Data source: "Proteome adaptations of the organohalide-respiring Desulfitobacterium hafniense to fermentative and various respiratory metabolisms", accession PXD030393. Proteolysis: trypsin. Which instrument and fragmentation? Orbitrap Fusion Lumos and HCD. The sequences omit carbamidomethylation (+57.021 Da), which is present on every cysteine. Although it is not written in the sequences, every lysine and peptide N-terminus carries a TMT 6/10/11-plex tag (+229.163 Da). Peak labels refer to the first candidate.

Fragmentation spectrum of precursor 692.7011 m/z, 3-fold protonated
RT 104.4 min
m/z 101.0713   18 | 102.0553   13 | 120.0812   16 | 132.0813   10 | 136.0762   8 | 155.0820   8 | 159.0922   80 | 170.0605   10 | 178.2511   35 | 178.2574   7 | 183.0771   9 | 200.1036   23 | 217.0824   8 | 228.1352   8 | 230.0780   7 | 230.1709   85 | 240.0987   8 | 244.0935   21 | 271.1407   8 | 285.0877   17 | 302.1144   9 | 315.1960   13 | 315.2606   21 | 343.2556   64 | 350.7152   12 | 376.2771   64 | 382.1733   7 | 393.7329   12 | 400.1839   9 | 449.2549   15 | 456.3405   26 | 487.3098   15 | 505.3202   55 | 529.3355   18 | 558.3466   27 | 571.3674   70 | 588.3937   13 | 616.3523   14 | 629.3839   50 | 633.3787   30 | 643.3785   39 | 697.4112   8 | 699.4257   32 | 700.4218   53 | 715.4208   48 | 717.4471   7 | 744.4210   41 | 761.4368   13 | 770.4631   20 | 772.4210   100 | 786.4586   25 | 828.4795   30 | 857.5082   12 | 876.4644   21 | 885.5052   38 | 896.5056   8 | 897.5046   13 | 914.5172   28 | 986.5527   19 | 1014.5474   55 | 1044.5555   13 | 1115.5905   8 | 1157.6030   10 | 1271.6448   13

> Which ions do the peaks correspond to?
376.2771: y1 | 505.3202: y2 | 633.3787: y3 | 761.4368: y4 | 876.4644: y5 | 343.2556: b1 | 529.3355: b2 | 643.3785: b3 | 772.4210: b4 | 885.5052: b5 | 1014.5474: b6 | 487.3098: y2-H2O | 616.3523: y3-NH3 | 315.2606: a1 | 744.4210: a4 | 857.5082: a5 | 986.5527: a6 | 244.0935: internal-NE | 302.1144: internal-WD | 101.0713: imm Q | 102.0553: imm E | 159.0922: imm W | 230.1709: whole tag

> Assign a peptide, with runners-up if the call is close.
- LWNELEWDQQEK - secure